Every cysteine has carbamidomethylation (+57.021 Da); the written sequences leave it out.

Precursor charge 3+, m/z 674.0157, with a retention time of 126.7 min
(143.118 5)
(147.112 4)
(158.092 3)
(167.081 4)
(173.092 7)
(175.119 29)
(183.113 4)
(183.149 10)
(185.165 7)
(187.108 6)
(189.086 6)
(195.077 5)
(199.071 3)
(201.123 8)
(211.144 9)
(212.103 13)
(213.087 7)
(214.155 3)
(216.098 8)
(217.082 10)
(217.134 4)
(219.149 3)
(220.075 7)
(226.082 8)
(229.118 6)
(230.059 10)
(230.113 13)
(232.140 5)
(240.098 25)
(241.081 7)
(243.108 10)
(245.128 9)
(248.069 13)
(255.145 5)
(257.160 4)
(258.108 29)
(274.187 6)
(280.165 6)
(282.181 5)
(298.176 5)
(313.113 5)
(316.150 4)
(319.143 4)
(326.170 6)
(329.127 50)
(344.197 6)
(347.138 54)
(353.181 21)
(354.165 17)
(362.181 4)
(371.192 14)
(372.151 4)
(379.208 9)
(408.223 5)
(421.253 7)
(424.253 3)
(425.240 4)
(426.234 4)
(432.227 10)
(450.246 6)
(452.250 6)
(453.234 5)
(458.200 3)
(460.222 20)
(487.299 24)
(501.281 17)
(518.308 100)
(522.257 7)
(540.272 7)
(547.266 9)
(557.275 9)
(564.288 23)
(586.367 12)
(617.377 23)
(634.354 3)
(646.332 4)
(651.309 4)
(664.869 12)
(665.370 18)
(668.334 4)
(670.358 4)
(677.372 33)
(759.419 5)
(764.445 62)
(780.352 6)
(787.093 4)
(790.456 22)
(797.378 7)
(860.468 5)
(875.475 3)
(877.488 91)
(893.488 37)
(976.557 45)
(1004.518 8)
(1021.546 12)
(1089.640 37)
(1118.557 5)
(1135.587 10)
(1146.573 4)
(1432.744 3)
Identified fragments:
y1-NH3: 158.09
y1: 175.12
a2: 220.08
b2-H2O: 230.06
b2: 248.07
y2-NH3: 257.16
y2: 274.19
int PLS-H2O: 280.17
int PLS: 298.18
a3: 319.14
b3-H2O: 329.13
int FVP: 344.20
b3: 347.14
int NQE: 372.15
y3: 421.25
int PLSQ: 426.23
a4: 432.23
int SQNQ: 458.20
b4: 460.22
y4-NH3: 501.28
y4: 518.31
b5: 557.28
y5: 617.38
precursor-NH3+++: 668.33
b6: 670.36
y6: 764.45
y7-H2O: 875.48
y7: 893.49
y8-NH3: 1004.52
y8: 1021.55
y9-NH3: 1118.56
y9: 1135.59
Peptide matches: {"CSVLPLSQNQEFVPFVR": "99%"}
Mods: only the fixed ones; Mass error: +0.2 ppm; Intensity explained: 42%; Backbone bonds with an ion: 14 of 16; Measured neutral mass: 2019.025 Da

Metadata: Sample origin: Dicentrarchus labrax. Protease: trypsin. Acquired on Q Exactive.